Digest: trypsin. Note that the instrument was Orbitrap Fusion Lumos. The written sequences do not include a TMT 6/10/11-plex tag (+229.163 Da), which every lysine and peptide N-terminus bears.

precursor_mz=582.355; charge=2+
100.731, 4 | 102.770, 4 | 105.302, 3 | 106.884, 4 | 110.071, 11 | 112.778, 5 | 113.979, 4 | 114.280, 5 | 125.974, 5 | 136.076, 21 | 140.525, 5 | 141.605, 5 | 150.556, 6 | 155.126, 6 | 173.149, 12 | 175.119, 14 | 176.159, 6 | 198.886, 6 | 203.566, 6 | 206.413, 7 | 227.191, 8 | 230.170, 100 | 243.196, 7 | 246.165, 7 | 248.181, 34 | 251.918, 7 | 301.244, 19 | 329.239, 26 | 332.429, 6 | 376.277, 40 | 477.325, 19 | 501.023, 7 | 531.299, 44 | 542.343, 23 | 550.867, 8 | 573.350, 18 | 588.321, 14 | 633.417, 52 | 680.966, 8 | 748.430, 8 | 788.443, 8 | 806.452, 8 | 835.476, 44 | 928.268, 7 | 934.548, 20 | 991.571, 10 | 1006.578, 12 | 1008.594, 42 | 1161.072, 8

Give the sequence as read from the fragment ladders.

From precursor m/z 582.355 and charge 2+, the neutral mass comes to 1162.695 Da.

y series read C-terminus first; origin at water plus a proton (19.018):
y1 376.277: +357.259 = K(+229.16)
y2 477.325: +101.048 = T
y ion 633.417: +156.092 = a gap, perhaps R, or G + V
y ion 835.476: +202.059 = a gap, perhaps A + M, or C + V, or D + S
Remaining mass between the last y ion and MH+: 328.23 = V with the terminal +229.16

b ladder as read from the N-terminus, with a proton (1.007) as the base:
b1 329.239: +328.232 = V with the terminal +229.16
b3 531.299: +202.060 = a gap, perhaps A + M, or C + V, or D + S
b4 588.321: +57.022 = G
b6 788.443: +200.122 = a gap, perhaps L/I + S, or T + V
Gap from the last b ion to MH+ - H2O: 357.25 = K(+229.16)

Joining the ladders at b 588.321 and y 477.325: 99.06 = V

Combined: V[202.060]GVTK. These steps give only the mass of each gap.

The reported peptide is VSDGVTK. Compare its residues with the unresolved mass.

SD weighs 202.059, for the gap of 202.060.
The whole peptide comes to 1162.696 Da, against 1162.695 measured.

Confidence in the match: 99%
Interpreted peaks: 230.17 whole tag; 301.24 a1; 329.24 b1; 376.28 y1; 477.33 y2; 531.30 b3; 573.35 precursor-H2O^2+; 588.32 b4; 633.42 y4; 788.44 b6; 835.48 y6